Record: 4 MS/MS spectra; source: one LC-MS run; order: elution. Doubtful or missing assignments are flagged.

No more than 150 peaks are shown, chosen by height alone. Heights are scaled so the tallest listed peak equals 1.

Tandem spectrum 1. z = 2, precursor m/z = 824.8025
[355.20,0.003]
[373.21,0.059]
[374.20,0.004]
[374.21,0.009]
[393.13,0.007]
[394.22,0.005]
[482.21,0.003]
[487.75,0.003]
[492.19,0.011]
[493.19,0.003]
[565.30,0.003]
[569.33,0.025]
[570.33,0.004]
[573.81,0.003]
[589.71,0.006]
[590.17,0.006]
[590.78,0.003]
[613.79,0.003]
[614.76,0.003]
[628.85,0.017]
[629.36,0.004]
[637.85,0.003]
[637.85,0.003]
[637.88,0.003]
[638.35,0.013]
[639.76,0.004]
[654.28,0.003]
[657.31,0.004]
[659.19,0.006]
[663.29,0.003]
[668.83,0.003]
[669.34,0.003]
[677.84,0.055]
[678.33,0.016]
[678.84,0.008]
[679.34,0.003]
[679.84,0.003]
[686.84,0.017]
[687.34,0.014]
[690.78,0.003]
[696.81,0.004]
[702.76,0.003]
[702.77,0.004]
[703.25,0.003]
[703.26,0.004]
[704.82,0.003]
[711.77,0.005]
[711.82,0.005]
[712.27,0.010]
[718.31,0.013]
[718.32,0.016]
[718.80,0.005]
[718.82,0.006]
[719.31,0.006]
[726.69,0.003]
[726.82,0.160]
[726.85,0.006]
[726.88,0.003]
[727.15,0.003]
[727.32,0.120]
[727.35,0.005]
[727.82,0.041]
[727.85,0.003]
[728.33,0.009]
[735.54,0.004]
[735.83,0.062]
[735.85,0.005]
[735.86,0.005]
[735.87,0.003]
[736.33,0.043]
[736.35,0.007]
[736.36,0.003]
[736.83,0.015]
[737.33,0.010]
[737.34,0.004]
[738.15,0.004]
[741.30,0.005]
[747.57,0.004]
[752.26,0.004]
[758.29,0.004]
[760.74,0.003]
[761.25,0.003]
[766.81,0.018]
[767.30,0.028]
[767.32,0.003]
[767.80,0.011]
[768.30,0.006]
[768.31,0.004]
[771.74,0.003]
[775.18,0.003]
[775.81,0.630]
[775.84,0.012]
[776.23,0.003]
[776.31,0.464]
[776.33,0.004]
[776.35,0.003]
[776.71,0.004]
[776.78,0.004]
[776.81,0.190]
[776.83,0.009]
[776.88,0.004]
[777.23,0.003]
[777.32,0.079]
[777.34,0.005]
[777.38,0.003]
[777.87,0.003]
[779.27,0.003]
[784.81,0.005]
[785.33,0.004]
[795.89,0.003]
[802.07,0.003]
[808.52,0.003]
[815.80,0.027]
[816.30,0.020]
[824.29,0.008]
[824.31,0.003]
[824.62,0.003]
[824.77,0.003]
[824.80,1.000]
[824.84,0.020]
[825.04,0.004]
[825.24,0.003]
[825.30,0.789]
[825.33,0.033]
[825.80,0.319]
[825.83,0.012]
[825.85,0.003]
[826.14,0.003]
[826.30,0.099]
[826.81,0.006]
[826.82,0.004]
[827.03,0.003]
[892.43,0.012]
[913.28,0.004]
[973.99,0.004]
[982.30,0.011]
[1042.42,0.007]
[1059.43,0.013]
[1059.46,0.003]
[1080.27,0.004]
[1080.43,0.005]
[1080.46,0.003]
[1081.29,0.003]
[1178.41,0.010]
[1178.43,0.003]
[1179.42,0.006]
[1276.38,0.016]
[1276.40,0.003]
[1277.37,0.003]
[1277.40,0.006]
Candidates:
  S(ph)RS(ph)VS(ph)RS(ph)PVPEK, probability 95%
Intensity explained: 49%
Interpreted peaks: 824.80 is p++, 775.81 is p-H3PO4++, 776.31 is p-H3PO4++ iso1, 373.21 is y3, 815.80 is p-H2O++, 569.33 is y5, 816.30 is p-H2O++ iso1, 1276.38 is b9, 718.32 is y6-H2O, 1059.43 is y8, 638.35 is y6-H3PO4, 892.43 is y7, 492.19 is b4-H3PO4, 982.30 is b7-H3PO4, 1178.41 is b9-H3PO4, 374.21 is y3 iso1, 1042.42 is y8-NH3, 393.13 is b3-H3PO4, 1277.40 is b9 iso1, 589.71 is b9-H3PO4++, 1179.42 is b9-H3PO4 iso1, 590.17 is b4, 659.19 is b5-H3PO4, 741.30 is y11++, 570.33 is y5 iso1, 703.26 is b11-H3PO4++ iso1, 913.28 is b6, 1080.27 is b7, 355.20 is y3-H2O, 702.76 is b11-H3PO4++, 1081.29 is b7 iso1, 493.19 is b4-H3PO4 iso1

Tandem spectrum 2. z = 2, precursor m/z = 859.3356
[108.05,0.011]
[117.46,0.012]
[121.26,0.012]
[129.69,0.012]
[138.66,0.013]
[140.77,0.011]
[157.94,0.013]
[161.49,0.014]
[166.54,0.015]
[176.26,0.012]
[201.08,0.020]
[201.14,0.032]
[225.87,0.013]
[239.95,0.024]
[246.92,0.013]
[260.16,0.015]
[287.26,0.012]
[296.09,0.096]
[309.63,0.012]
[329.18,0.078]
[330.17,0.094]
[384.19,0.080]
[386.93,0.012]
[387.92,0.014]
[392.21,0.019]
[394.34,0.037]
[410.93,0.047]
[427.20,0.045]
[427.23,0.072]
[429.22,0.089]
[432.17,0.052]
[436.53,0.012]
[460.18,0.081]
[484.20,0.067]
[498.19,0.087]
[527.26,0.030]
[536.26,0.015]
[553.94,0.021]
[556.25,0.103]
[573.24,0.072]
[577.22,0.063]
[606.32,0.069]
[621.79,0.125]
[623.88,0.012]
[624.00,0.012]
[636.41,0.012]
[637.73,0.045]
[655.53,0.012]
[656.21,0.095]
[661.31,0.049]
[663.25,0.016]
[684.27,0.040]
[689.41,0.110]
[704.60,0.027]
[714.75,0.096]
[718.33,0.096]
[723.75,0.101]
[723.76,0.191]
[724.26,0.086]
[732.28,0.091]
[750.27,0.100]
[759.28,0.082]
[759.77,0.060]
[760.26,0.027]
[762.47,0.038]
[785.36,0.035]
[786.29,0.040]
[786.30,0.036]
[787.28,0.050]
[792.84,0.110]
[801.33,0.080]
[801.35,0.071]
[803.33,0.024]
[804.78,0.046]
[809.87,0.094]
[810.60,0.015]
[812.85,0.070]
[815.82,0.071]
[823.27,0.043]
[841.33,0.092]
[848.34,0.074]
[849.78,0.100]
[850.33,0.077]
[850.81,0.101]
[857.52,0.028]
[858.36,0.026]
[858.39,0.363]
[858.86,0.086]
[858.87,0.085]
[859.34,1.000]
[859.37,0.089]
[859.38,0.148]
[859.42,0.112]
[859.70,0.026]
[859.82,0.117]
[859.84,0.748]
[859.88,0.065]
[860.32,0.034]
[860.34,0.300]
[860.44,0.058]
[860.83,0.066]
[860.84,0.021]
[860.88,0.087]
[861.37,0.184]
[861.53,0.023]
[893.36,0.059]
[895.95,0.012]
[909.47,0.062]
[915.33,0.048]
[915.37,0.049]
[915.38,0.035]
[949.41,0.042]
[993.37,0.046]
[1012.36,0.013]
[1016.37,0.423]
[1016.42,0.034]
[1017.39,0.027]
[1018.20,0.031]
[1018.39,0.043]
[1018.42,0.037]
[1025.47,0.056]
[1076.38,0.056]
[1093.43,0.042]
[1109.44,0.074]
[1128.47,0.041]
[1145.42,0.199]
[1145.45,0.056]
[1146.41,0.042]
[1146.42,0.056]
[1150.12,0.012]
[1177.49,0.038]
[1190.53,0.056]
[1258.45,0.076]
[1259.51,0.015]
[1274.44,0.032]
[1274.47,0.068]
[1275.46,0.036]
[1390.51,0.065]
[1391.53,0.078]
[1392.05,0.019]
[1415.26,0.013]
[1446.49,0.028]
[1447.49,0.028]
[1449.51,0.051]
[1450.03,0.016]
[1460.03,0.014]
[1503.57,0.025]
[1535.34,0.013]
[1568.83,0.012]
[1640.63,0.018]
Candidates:
  SLAGDEETEC(cam)QSS(ph)PK, probability 85%
  SLAGDEETEC(cam)QS(ph)SPK, probability 15%
Intensity explained: 30%
Interpreted peaks (first sequence): 859.34 is p++, 1016.37 is y8, 1145.42 is y9, 723.76 is y12++, 850.81 is p-NH3++, 750.27 is y13-H2O++, 714.75 is y12-H2O++, 498.19 is y4, 724.26 is y12++ iso1, 759.28 is y13++, 329.18 is b4, 850.33 is p-H2O++, 573.24 is b6, 815.82 is y14++, 1274.47 is y10, 759.77 is y13++ iso1, 1146.42 is y9 iso1, 915.33 is y7, 637.73 is y10++, 684.27 is b7-H2O, 786.29 is y6, 1275.46 is y10 iso1, 1447.49 is y12 iso1, 1446.49 is y12, 803.33 is b8

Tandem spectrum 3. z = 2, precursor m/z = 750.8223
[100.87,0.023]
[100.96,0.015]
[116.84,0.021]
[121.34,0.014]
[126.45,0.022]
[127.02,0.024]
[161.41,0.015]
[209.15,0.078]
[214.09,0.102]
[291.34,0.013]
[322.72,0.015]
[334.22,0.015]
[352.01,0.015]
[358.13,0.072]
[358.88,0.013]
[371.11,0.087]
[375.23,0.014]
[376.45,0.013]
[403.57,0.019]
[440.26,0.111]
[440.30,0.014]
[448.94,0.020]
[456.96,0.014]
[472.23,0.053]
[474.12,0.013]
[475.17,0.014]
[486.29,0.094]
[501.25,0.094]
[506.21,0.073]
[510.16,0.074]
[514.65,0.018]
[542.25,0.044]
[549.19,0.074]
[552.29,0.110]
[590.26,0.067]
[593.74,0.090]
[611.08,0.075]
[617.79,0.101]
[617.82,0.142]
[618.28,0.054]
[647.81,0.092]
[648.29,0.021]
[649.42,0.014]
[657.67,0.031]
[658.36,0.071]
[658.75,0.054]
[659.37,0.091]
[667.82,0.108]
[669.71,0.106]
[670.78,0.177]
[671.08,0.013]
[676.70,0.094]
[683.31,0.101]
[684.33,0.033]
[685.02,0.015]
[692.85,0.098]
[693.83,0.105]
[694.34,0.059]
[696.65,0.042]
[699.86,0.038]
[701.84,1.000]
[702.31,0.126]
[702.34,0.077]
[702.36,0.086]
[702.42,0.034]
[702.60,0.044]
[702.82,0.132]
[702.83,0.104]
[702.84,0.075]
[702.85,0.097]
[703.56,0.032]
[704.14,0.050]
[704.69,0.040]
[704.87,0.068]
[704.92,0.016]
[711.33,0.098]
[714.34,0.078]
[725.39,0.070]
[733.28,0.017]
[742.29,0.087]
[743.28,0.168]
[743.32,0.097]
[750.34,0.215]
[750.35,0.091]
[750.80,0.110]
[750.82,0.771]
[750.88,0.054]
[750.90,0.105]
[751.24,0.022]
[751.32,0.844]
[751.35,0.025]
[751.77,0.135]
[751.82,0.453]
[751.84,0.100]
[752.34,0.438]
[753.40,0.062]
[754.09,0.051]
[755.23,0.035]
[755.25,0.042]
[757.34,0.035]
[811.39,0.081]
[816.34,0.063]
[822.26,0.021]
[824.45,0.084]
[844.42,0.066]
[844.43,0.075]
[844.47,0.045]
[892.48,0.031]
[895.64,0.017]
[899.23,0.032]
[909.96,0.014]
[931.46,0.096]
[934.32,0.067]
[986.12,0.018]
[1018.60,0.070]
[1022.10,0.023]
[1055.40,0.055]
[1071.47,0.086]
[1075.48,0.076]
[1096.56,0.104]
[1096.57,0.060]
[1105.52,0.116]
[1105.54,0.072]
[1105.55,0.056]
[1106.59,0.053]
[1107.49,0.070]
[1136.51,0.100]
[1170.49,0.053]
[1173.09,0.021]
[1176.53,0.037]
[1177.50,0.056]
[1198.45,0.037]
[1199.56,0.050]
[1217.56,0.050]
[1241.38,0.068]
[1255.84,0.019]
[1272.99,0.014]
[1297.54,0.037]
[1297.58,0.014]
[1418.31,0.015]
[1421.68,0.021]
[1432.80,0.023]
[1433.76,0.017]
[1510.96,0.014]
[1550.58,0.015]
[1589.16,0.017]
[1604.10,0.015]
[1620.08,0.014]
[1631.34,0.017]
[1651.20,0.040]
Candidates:
  S(ph)VESSSGEAFHVGK, probability 75%
  something else, probability 25%
Interpreted peaks: 701.84 is p-H3PO4++, 750.82 is p++, 440.26 is y4, 617.79 is y12++, 931.46 is y9, 702.34 is p-H3PO4++ iso1, 844.43 is y8, 1105.54 is y11, 658.36 is y6, 816.34 is b9-H3PO4, 618.28 is y12++ iso1, 1199.56 is b12-H3PO4, 1217.56 is y12-NH3, 1198.45 is b11

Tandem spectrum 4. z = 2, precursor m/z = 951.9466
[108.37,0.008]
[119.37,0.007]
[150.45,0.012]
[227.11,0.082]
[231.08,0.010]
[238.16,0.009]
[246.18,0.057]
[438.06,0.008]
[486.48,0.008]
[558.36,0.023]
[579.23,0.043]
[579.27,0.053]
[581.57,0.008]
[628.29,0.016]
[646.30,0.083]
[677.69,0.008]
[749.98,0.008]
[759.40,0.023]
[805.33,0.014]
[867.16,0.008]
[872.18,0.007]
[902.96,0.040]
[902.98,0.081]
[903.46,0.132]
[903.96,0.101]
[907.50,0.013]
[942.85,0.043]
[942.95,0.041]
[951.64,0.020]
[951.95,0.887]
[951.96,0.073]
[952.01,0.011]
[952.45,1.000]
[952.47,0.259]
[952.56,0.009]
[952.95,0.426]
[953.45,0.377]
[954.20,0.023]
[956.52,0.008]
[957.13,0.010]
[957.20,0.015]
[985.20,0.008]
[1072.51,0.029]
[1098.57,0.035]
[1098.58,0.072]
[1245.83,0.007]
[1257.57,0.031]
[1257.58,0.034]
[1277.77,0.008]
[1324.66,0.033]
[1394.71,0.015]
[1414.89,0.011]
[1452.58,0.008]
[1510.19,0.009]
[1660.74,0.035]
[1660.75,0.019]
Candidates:
  S(ph)RPASPEPELLPEADSK, probability 40%
  SRPAS(ph)PEPELLPEADSK, probability 25%
  something else, probability 35%
Interpreted peaks (first sequence): 952.45 is p++ iso1, 951.95 is p++, 952.95 is p++ iso2, 953.45 is p++ iso3, 646.30 is y6, 579.27 is internal-PASPEP, 579.23 is b5, 942.95 is p-H2O++, 902.96 is p-H3PO4++, 1098.57 is y10, 1257.58 is b11, 1324.66 is y12, 759.40 is y7, 628.29 is y6-H2O, 805.33 is b7

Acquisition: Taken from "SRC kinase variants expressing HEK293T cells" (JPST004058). The biological material was derived from Homo sapiens. The sample: strain: HEK293T; material: cell lysate; extract: TiO2 phosphopeptide enrichment. Digestion protease: trypsin.